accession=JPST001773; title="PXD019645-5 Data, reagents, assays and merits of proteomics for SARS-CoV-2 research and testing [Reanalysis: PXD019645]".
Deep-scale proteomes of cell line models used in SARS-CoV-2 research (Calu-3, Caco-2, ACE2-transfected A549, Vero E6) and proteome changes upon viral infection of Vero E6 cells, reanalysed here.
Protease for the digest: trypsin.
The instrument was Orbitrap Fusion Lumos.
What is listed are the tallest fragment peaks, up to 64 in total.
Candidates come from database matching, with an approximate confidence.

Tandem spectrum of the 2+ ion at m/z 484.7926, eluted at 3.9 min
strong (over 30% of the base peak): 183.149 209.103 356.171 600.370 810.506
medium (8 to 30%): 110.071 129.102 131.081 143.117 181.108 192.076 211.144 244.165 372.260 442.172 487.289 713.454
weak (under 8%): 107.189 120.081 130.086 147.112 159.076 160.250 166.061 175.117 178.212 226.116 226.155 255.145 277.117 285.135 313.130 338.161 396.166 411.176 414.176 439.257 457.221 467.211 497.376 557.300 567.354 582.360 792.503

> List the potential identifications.
- SAPILDKPK (firm, 99%)

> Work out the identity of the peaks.
147.112 = y_1 +K, 244.165 = y_2 +P, 372.260 = y_3 +K, 487.289 = y_4 +D, 600.370 = y_5 +L, 713.454 = y_6 +I, 810.506 = y_7 +P, 159.076 = b_2 +SA, 129.102 = y_1-H2O, 130.086 = y_1-NH3, 226.155 = y_2-H2O, 582.360 = y_5-H2O, 792.503 = y_7-H2O, 131.081 = a_2, 183.149 = int PI-CO, 211.144 = int PI, 439.257 = int PILD

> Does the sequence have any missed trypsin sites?
There are none.

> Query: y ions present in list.
y1, y2, y3, y4, y5, y6 and y7.

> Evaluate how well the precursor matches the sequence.
Calculation gives m/z 484.7924, hence an error of +0.4 ppm.